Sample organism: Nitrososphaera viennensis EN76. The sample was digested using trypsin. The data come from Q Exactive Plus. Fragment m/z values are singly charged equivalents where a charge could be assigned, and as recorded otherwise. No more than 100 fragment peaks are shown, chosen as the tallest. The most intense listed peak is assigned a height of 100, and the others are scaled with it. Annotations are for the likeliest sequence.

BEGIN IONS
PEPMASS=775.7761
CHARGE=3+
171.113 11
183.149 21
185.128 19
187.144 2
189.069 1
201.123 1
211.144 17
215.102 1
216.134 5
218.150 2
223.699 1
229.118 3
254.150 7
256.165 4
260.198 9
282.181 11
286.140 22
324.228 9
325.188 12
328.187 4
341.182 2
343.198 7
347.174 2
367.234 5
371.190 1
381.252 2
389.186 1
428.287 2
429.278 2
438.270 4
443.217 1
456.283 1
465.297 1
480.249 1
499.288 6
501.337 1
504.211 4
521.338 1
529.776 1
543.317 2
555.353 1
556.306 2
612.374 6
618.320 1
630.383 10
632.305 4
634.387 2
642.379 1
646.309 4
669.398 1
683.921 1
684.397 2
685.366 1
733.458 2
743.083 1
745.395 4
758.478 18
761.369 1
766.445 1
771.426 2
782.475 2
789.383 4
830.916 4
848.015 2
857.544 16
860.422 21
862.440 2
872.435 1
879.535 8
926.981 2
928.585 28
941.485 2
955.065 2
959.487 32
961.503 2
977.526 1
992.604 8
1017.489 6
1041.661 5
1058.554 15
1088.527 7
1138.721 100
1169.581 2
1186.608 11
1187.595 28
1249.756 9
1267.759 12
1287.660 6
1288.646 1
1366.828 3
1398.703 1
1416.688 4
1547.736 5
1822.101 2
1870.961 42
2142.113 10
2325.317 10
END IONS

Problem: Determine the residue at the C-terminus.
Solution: Lysine [K].

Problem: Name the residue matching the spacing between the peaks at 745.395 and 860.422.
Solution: The difference is 115.027, which corresponds to aspartate (D), residue mass 115.027.

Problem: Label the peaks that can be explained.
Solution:
260.198  y(2) +IK
187.144  y(3)++ +I
501.337  y(4) +Q
630.383  y(5) +E
758.478  y(6) +K
857.544  y(7) +V
429.278  y(7)++
928.585  y(8) +A
1041.661  y(9) +L
521.338  y(9)++
1138.721  y(10) +P
1267.759  y(11) +E
634.387  y(11)++
1366.828  y(12) +V
683.921  y(12)++
733.458  y(13)++ +V
1822.101  y(16) +KLD
955.065  y(17)++ +S
171.113  b(2) +VA
286.140  b(3) +D
504.211  b(5) +MS
632.305  b(6) +K
745.395  b(7) +L
860.422  b(8) +D
959.487  b(9) +V
480.249  b(9)++
1058.554  b(10) +V
529.776  b(10)++
1187.595  b(11) +E
612.374  y(5)-H2O
456.283  y(8)-NH3++
1249.756  y(11)-H2O
941.485  b(9)-H2O
1169.581  b(11)-H2O
2325.317  p
183.149  int. PL-CO
185.128  int. LA
201.123  int. LD-CO
211.144  int. PL
215.102  int. DV
216.134  int. SK
229.118  int. LD
282.181  int. PLA
328.187  int. LDV
347.174  int. MSK
371.190  int. EQI
381.252  int. PLAV
443.217  int. DVVE
499.288  int. KEQI

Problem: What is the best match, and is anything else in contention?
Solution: VADMSKLDVVEPLAVKEQIIK (high, 99%)